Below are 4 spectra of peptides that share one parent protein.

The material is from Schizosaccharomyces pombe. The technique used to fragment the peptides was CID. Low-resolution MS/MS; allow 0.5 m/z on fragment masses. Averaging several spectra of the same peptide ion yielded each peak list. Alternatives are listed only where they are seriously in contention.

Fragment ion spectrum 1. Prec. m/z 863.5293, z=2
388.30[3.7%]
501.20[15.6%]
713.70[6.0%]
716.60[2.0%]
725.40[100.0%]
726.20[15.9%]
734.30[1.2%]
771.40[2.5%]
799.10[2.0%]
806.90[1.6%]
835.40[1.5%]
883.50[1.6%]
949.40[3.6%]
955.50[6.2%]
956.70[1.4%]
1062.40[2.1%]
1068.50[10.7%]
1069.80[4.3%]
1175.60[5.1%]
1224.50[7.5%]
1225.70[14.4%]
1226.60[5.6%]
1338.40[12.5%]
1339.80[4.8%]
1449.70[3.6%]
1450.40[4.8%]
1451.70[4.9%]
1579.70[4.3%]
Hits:
1. YLPQGVLELLVLLQK 99%
Identified fragments:
- 388.30: y3
- 501.20: y4
- 725.40: y13^2
- 771.40: b7
- 955.50: y8
- 1068.50: y9
- 1224.50: y11
- 1225.70: b11
- 1226.60: b11 iso1
- 1338.40: b12
- 1449.70: y13
- 1451.70: b13
- 1579.70: b14

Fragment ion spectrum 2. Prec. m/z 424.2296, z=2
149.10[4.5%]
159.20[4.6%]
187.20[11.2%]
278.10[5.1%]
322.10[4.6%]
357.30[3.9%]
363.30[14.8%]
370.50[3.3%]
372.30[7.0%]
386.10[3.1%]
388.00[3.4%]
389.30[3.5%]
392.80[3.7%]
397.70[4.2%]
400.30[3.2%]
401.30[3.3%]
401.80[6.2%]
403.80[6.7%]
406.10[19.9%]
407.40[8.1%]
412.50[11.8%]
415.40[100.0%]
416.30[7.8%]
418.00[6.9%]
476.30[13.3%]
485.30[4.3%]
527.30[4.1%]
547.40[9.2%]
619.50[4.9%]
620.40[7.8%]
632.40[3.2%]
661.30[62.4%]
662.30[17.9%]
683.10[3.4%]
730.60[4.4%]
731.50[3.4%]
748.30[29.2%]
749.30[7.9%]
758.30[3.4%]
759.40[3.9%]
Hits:
1. VSNALSEK 99%
Identified fragments:
- 159.20: a2
- 187.20: b2
- 363.30: y3
- 372.30: b4
- 415.40: prec-H2O^2
- 476.30: y4
- 485.30: b5
- 547.40: y5
- 661.30: y6
- 662.30: y6 iso1
- 748.30: y7
- 749.30: y7 iso1

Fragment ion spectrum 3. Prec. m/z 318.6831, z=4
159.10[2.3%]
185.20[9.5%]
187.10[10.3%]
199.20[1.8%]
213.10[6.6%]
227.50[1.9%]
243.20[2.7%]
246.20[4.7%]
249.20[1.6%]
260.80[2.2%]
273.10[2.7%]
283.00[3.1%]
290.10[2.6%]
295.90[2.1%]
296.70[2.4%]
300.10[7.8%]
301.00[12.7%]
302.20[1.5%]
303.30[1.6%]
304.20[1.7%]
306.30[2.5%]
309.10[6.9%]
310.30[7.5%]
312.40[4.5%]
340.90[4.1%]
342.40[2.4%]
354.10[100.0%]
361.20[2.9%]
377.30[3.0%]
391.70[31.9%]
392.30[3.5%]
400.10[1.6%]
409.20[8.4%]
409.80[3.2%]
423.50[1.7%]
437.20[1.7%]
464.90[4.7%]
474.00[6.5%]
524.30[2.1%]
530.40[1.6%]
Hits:
1. VLLEHPAHVEK 98%
Identified fragments:
- 185.20: a2
- 213.10: b2
- 296.70: b5^2
- 354.10: y9^3
- 391.70: y10^3
- 409.20: y7^2

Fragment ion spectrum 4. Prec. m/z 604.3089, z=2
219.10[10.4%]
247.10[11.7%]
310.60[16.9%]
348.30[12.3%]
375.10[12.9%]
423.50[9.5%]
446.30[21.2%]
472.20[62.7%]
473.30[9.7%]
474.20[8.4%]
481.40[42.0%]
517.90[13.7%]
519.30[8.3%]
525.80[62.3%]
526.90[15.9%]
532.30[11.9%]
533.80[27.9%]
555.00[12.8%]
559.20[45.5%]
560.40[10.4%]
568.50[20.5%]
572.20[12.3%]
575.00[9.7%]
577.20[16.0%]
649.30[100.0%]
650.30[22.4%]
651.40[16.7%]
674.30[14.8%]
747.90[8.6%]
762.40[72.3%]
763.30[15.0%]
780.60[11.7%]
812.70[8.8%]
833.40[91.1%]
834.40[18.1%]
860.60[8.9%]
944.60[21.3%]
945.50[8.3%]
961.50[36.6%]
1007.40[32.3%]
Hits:
1. VFQAIDWNSK 99%
Identified fragments:
- 219.10: a2
- 247.10: b2
- 348.30: y3
- 375.10: b3
- 446.30: b4
- 481.40: y8^2
- 555.00: y9^2
- 559.20: b5
- 649.30: y5
- 650.30: y5 iso1
- 674.30: b6
- 762.40: y6
- 763.30: y6 iso1
- 833.40: y7
- 834.40: y7 iso1
- 961.50: y8

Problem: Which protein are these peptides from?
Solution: Uncharacterized protein C14G10.02 (SPCC14G10.02, O74415).